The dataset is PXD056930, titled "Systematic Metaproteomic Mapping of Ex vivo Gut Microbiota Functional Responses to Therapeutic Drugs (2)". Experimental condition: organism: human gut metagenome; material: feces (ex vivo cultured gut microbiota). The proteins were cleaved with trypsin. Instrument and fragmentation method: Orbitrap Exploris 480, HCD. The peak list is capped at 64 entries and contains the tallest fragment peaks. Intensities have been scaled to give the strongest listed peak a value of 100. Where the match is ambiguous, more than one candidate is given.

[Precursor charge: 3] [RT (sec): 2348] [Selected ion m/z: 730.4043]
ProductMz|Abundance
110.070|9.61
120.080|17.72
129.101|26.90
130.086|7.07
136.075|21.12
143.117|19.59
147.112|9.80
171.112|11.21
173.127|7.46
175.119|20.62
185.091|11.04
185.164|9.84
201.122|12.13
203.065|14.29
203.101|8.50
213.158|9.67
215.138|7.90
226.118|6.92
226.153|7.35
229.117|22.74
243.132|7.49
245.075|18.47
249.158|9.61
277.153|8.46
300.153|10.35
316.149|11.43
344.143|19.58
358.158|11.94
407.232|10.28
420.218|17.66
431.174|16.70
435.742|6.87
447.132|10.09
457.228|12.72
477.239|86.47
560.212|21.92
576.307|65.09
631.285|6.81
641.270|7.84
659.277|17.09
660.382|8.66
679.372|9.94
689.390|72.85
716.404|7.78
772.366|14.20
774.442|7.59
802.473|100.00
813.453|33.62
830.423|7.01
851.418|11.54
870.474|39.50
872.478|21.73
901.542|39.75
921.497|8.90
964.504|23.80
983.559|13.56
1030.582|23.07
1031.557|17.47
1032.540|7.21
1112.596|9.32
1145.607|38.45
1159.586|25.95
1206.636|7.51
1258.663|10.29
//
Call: GIDPKPGDALIEIGPGQAALTR
Conf.: strong, 90%
Mods: none
Elemental formula: C96H161N27O31
Calculated monoisotopic mass: 2188.1852 Da
Bonds covered: 9 of 21
Observed mass: 2188.191 Da
Fragment ions: a2 (143.117); b2 (171.112); y1 (175.119); y8 2+ (407.232); y9 2+ (435.742); y7 (716.404); y8 (813.453); b9 (851.418); y9 (870.474); b10 (964.504); y10 (983.559); y11 (1112.596); b12 (1206.636)
Likely interfering peptide: SDIDEIVLVGGSTR (2+, m/z 730.88): b2 (203.065); b3 (316.149); y4 (420.218); b4 (431.174); y5 (477.239); y6 (576.307); y7 (689.390); b7 (772.366); y9 (901.542); y10 (1030.582); y11 (1145.607)